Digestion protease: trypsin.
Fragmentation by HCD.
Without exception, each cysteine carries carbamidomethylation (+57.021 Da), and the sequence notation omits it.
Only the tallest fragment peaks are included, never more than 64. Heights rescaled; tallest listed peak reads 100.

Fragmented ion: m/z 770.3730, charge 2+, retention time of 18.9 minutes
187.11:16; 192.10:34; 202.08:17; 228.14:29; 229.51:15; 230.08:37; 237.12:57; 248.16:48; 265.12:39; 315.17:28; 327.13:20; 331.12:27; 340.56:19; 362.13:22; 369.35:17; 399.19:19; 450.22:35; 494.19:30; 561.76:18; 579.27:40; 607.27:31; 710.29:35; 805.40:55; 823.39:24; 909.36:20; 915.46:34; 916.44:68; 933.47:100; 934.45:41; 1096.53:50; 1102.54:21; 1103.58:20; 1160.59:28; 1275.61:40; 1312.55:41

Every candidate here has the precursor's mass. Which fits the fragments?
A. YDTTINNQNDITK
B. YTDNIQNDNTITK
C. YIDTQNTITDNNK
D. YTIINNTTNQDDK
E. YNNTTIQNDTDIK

B fits best. Matched b and y ions per candidate: 2 for A, 8 for B, 1 for C, 2 for D and 0 for E.

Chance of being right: 99%
Labelled peaks:
202.08: internal DN-CO
228.14: internal NI
230.08: internal DN
237.12: a2
248.16: y2
265.12: b2
331.12: internal TDN
494.19: b4
607.27: b5
805.40: y7
915.46: y8-H2O
916.44: y8-NH3
933.47: y8
1160.59: y10
1275.61: y11